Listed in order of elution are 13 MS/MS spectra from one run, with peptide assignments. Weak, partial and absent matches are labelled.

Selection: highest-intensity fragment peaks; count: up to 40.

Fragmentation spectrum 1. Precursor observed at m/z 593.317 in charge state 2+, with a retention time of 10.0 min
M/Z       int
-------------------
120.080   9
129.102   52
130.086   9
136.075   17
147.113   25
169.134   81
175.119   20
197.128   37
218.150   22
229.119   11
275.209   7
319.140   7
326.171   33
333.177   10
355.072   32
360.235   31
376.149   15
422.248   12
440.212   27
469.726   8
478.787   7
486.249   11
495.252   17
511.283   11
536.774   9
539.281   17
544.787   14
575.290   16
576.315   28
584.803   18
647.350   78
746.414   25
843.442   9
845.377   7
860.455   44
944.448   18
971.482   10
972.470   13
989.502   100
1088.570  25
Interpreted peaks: 169.134 [a2+]; 175.119 [y1+]; 197.128 [b2+]; 229.119 [int. VE]; 326.171 [b3+]; 360.235 [y3+]; 440.212 [b4+]; 486.249 [y9-H2O++]; 495.252 [y9++]; 539.281 [b5+]; 544.787 [y10++]; 576.315 [y5+]; 584.803 [prec-NH3++]; 647.350 [y6+]; 746.414 [y7+]; 860.455 [y8+]; 971.482 [y9-H2O+]; 972.470 [y9-NH3+]; 989.502 [y9+]; 1088.570 [y10+]
Peptide candidates:
- PVENVATDGKR, probability 99%
Matched intensity: 68%
Bonds covered: 8 of 10
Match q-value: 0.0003
Precursor neutral mass: 1184.619 Da

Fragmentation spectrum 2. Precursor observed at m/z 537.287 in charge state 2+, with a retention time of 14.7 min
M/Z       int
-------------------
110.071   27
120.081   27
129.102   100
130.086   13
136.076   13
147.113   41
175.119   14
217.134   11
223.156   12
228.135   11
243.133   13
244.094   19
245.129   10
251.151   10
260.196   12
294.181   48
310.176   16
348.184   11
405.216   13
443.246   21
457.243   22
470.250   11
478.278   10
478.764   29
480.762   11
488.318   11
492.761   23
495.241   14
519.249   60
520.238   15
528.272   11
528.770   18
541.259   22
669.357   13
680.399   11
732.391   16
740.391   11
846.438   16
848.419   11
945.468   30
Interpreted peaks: 120.081 [Imm-F]; 405.216 [y4+]; 457.243 [b8++]; 492.761 [b9++]; 528.770 [prec-NH3++]; 541.259 [int. PDAKE]; 669.357 [b6+]; 848.419 [y8+]; 945.468 [y9+]
Peptide candidates:
- KPDAKEPFAA, probability 99%
Matched intensity: 22%
Bonds covered: 5 of 9
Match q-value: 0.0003
Precursor neutral mass: 1072.559 Da

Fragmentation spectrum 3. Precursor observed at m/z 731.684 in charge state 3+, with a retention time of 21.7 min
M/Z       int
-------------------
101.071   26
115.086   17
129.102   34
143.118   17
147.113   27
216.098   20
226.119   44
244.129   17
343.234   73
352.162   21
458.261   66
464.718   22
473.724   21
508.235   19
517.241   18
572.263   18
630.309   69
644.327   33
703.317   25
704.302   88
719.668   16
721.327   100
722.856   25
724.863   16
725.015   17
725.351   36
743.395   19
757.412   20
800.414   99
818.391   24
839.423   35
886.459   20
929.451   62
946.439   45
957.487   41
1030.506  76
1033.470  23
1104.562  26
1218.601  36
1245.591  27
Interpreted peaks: 101.071 [a1+]; 129.102 [y1-H2O+]; 147.113 [y1+]; 216.098 [b2+]; 226.119 [int. PQ]; 343.234 [y3+]; 352.162 [b6-H2O++]; 458.261 [y4+]; 464.718 [b8-H2O++]; 473.724 [b8++]; 508.235 [b9-H2O++]; 517.241 [b9++]; 572.263 [b10-H2O++]; 630.309 [y6+]; 703.317 [b6-H2O+]; 704.302 [b6-NH3+]; 721.327 [b6+]; 725.015 [prec-H2O+++]; 725.351 [prec-H2O+++ 13C]; 743.395 [y7+]; 800.414 [y8+]; 929.451 [y9+]; 946.439 [b8+]; 1030.506 [y10+]; 1033.470 [b9+]; 1245.591 [y12+]
Peptide candidates:
- QSSRFDPQSQTEGLGDDPVK at M+2, probability 99%
Matched intensity: 76%
Bonds covered: 12 of 19
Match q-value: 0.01
Precursor neutral mass: 2192.030 Da (M+2 peak)

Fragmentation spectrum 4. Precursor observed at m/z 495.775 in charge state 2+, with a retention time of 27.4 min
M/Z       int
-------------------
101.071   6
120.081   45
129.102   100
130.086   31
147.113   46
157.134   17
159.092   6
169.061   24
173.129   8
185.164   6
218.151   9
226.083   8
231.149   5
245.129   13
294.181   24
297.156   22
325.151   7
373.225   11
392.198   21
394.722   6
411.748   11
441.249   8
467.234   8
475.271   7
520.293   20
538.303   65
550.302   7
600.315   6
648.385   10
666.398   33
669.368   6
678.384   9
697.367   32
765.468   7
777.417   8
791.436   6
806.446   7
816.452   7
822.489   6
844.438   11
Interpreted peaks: 120.081 [Imm-F]; 129.102 [y1-H2O+]; 130.086 [y1-NH3+]; 147.113 [y1+]; 169.061 [b2+]; 226.083 [b3+]; 245.129 [int. PF]; 294.181 [y2+]; 297.156 [a4+]; 325.151 [b4+]; 373.225 [int. KPF]; 392.198 [int. PFF]; 411.748 [y7++]; 441.249 [y3+]; 520.293 [y4-H2O+]; 538.303 [y4+]; 550.302 [b6+]; 666.398 [y5+]; 669.368 [a7+]; 697.367 [b7+]; 765.468 [y6+]; 822.489 [y7+]; 844.438 [b8+]
Peptide candidates:
- AN(-nh3)GVKPFFK, probability 75%
Precursor neutral mass: 989.535 Da

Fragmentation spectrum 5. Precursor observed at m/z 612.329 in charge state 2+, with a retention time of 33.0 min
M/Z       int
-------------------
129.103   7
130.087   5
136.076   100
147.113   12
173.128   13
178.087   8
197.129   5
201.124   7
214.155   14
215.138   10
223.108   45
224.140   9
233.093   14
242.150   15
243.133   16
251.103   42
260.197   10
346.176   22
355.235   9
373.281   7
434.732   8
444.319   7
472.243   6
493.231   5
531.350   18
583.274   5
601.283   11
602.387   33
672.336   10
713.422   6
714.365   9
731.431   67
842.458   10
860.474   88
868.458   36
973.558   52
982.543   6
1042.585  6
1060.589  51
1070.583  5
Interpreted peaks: 129.103 [y1-H2O+]; 130.087 [y1-NH3+]; 136.076 [Imm-Y]; 147.113 [y1+]; 173.128 [int. SL-CO]; 201.124 [int. SL]; 215.138 [int. LE-CO]; 223.108 [a2+]; 233.093 [b2-H2O+]; 243.133 [int. LE]; 251.103 [b2+]; 260.197 [y2+]; 346.176 [b3-H2O+]; 373.281 [y3+]; 444.319 [y4+]; 493.231 [b4+]; 531.350 [y5+]; 602.387 [y6+]; 713.422 [y7-H2O+]; 731.431 [y7+]; 842.458 [y8-H2O+]; 860.474 [y8+]; 973.558 [y9+]; 1042.585 [y10-H2O+]; 1060.589 [y10+]
Peptide candidates:
- YSLEEASALIK, probability 99%
Matched intensity: 81%
Bonds covered: 10 of 10
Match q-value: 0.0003
Precursor neutral mass: 1222.643 Da

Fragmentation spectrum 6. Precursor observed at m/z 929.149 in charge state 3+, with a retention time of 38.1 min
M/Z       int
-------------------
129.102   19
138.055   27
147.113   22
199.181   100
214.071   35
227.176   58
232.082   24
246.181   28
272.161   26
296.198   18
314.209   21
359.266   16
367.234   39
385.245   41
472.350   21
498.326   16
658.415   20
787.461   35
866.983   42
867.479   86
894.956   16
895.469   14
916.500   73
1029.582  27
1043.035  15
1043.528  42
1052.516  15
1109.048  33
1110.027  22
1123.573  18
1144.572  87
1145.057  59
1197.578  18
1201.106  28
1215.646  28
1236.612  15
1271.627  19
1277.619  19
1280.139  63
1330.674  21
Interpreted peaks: 129.102 [y1-H2O+]; 147.113 [y1+]; 199.181 [a2+]; 227.176 [b2+]; 246.181 [y2+]; 272.161 [int. LSA]; 296.198 [b3-H2O+]; 314.209 [b3+]; 359.266 [y3+]; 367.234 [b4-H2O+]; 385.245 [b4+]; 472.350 [y4+]; 498.326 [b5+]; 658.415 [y6+]; 787.461 [y7+]; 894.956 [y16++]; 916.500 [y8+]; 1029.582 [y9+]; 1109.048 [y19++]; 1144.572 [y20++]; 1201.106 [y21++]; 1215.646 [y11+]; 1236.612 [y22++]; 1271.627 [y23-NH3++]; 1280.139 [y23++]; 1330.674 [y12+]
Peptide candidates:
- LLSAIANWQSKNEDADIEEADLIVK, probability 99%
Matched intensity: 67%
Bonds covered: 16 of 24
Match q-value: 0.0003
Precursor neutral mass: 2784.425 Da

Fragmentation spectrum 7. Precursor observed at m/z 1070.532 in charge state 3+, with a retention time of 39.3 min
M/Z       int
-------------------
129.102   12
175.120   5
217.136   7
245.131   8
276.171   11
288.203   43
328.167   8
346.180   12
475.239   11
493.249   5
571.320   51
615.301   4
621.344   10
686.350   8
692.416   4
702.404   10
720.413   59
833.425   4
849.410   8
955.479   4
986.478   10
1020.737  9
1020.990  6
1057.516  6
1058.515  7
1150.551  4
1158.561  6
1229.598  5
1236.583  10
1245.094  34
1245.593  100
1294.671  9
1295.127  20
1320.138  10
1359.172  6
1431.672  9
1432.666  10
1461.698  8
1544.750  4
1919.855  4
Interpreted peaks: 175.120 [y1+]; 217.136 [a2+]; 245.131 [b2+]; 276.171 [int. FK]; 288.203 [y2+]; 328.167 [b3-H2O+]; 346.180 [b3+]; 475.239 [b4-H2O+]; 493.249 [b4+]; 571.320 [y5+]; 615.301 [y11++]; 621.344 [b5+]; 686.350 [y6+]; 692.416 [a6+]; 702.404 [b6-H2O+]; 720.413 [b6+]; 833.425 [b15++]; 849.410 [y7+]; 955.479 [y26+++]; 986.478 [y8+]; 1057.516 [y9+]; 1058.515 [y9+ 13C]; 1158.561 [y10+]; 1229.598 [y11+]; 1236.583 [y23-H2O++]; 1245.593 [y23++]; 1295.127 [y24++]; 1320.138 [b24++]; 1359.172 [y25++]; 1431.672 [y13+]; 1432.666 [y13+ 13C]; 1461.698 [b27++]; 1544.750 [y14+]
Peptide candidates:
- MLTFKVPSFN(deam)AQTQAISDATAHYDPADLR, probability 45%
- MLTFKVPSFNAQ(deam)TQAISDATAHYDPADLR, probability 20%
- MLTFKVPSFNAQTQ(deam)AISDATAHYDPADLR, probability 15%
The doubt is over which residue is modified.
Precursor neutral mass: 3208.574 Da

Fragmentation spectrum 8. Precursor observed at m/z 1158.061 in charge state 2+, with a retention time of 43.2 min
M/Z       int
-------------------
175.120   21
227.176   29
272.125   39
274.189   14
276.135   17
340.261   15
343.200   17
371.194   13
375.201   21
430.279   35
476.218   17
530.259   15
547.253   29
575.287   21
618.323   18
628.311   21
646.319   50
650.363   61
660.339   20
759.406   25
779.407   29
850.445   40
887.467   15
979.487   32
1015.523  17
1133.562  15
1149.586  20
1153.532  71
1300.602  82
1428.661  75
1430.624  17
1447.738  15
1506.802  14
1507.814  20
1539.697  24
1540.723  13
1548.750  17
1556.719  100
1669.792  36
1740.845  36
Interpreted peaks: 175.120 [y1+]; 272.125 [b3+]; 274.189 [y2+]; 276.135 [int. QF]; 343.200 [a4+]; 371.194 [b4+]; 375.201 [int. VGFA]; 430.279 [y4+]; 575.287 [b6+]; 618.323 [a7+]; 628.311 [b7-H2O+]; 646.319 [b7+]; 650.363 [y6+]; 759.406 [b8+]; 779.407 [y7+]; 850.445 [y8+]; 887.467 [b9+]; 979.487 [y9+]; 1015.523 [b10+]; 1153.532 [y10+]; 1300.602 [y11+]; 1428.661 [y12+]; 1539.697 [y13-NH3+]; 1556.719 [y13+]; 1669.792 [y14+]; 1740.845 [y15+]
Peptide candidates:
- VGDVGFAIQQFC[+71.0371]EAQ[+0.9840]GYGVVR, probability 90%
Precursor neutral mass: 2314.107 Da

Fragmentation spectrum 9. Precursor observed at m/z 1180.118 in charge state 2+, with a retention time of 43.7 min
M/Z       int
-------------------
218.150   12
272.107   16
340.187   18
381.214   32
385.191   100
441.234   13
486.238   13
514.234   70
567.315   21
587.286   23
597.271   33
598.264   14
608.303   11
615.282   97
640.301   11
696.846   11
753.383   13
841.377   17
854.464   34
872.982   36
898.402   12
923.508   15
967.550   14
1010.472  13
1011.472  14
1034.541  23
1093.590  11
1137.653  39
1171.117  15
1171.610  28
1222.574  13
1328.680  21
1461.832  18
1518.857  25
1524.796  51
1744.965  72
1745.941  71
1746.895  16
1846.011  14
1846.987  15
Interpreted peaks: 218.150 [y2+]; 272.107 [b2+]; 340.187 [int. PIE]; 381.214 [y3+]; 385.191 [b3+]; 441.234 [int. PIET]; 486.238 [a4+]; 514.234 [b4+]; 567.315 [y5+]; 587.286 [a5+]; 597.271 [b5-H2O+]; 608.303 [int. PEGPNI]; 615.282 [b5+]; 841.377 [b7+]; 854.464 [y8+]; 872.982 [y17++]; 898.402 [b8+]; 923.508 [y18++]; 967.550 [y9+]; 1137.653 [y11+]; 1171.117 [prec-H2O++]; 1171.610 [prec-NH3++]; 1222.574 [b11+]; 1461.832 [y14+]; 1518.857 [y15+]; 1744.965 [y17+]; 1846.011 [y18+]
Peptide candidates:
- C[+71.0371]PIETPEGPNIGLISSLSVYAK, probability 90%
Precursor neutral mass: 2358.221 Da

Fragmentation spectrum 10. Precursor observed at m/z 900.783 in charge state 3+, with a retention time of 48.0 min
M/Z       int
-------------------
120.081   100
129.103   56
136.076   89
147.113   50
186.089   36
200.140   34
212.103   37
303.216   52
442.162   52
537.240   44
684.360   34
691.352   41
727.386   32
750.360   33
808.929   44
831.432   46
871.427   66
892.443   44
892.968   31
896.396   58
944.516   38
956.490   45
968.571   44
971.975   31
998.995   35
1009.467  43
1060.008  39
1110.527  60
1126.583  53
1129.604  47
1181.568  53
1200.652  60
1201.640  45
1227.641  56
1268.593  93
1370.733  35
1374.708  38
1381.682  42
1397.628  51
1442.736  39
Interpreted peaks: 120.081 [Imm-F]; 129.103 [y1-H2O+]; 147.113 [y1+]; 200.140 [y2-H2O+]; 212.103 [b2+]; 684.360 [y6+]; 831.432 [y7+]; 944.516 [y8+]; 1129.604 [y10+]; 1200.652 [y11+]; 1268.593 [b24-H2O++]; 1370.733 [y13+]
Peptide candidates:
- NPIDFENSEGNLGIANAIFEHLSAK, probability 90%
Matched intensity: 33%
Bonds covered: 8 of 24
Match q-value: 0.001
Precursor neutral mass: 2699.327 Da

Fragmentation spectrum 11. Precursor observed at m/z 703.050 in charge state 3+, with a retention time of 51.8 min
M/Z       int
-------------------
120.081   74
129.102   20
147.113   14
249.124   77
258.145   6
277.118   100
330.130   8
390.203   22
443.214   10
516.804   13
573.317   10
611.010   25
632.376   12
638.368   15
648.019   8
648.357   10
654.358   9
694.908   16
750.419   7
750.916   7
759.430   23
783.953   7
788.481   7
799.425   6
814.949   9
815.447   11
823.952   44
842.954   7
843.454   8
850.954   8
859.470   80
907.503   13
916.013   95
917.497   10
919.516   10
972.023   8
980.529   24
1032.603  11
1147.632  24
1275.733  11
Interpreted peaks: 120.081 [Imm-F]; 129.102 [y1-H2O+]; 147.113 [y1+]; 249.124 [a2+]; 258.145 [y2-NH3+]; 277.118 [b2+]; 330.130 [int. AEE]; 390.203 [b3+]; 443.214 [int. ELAE]; 516.804 [y8++]; 573.317 [y14+++]; 611.010 [y15+++]; 632.376 [y5+]; 638.368 [y10++]; 694.908 [y11++]; 750.419 [y12-H2O++]; 750.916 [y12-NH3++]; 759.430 [y12++]; 788.481 [y6+]; 814.949 [y13-H2O++]; 815.447 [y13-H2O++ 13C]; 823.952 [y13++]; 843.454 [b14++]; 850.954 [y14-NH3++]; 859.470 [y14++]; 907.503 [y15-NH3++]; 916.013 [y15++]; 919.516 [y7+]; 980.529 [y16++]; 1032.603 [y8+]; 1147.632 [y9+]; 1275.733 [y10+]
Peptide candidates:
- FELAEELKDIMRPLFQK, probability 99%
Matched intensity: 93%
Bonds covered: 14 of 16
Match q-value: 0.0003
Precursor neutral mass: 2106.128 Da

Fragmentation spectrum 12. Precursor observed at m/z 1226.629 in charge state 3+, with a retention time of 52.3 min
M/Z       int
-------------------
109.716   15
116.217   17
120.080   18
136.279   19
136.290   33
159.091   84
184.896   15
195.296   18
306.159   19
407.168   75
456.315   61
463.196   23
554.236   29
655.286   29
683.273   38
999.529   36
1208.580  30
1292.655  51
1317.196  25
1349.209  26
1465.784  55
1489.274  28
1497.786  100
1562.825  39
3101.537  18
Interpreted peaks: 120.080 [Imm-F]; 159.091 [Imm-W]; 407.168 [b3+]; 456.315 [y4+]; 463.196 [int. WFE]; 554.236 [b4+]; 655.286 [a5+]; 683.273 [b5+]; 1292.655 [y23++]; 1317.196 [y24-CH4SO++]; 1349.209 [y24++]; 1465.784 [y13+]; 1489.274 [y27-NH3++]; 1497.786 [y27++]
Peptide candidates:
- GYWFEPTVLTNVTQDM(ox)TIVHEESFGPILPVLK at M+1, probability 60%
Precursor neutral mass: 3676.865 Da (M+1 peak)

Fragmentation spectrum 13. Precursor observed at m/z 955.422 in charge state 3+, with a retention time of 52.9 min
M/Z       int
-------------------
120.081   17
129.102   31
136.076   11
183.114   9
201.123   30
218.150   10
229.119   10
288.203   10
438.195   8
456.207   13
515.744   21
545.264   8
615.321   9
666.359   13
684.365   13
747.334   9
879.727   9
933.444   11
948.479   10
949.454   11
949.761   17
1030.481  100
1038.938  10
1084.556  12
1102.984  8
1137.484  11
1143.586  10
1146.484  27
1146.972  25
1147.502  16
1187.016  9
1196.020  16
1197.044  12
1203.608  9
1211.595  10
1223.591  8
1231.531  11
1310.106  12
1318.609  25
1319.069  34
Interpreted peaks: 129.102 [y1-H2O+]; 136.076 [Imm-Y]; 201.123 [a2+]; 218.150 [y2+]; 229.119 [b2+]; 456.207 [b5-H2O+]; 515.744 [y9++]; 545.264 [y5+]; 949.761 [prec-NH3+++]; 1030.481 [y9+]; 1038.938 [y18++]; 1102.984 [y19++]; 1137.484 [y20-H2O++]; 1146.484 [y20++]; 1187.016 [y21-H2O++]; 1196.020 [y21++]; 1231.531 [y22++]
Peptide candidates:
- EVSSAVSQAVSEMLTNYLEENPDDAK and a calcium ion in place of two protons (+37.947 Da), position not fixed by the fragments, probability 40%
Precursor neutral mass: 2863.244 Da

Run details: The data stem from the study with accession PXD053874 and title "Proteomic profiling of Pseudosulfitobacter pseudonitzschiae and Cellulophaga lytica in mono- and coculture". Species in the dataset: Cellulophaga lytica and Pseudosulfitobacter pseudonitzschiae. Sample conditions: material: cells from agar colonies; medium: RMAR agar (1.2% agar). Proteins were digested with trypsin. Instrument: Orbitrap Exploris 480 (fragmentation by HCD).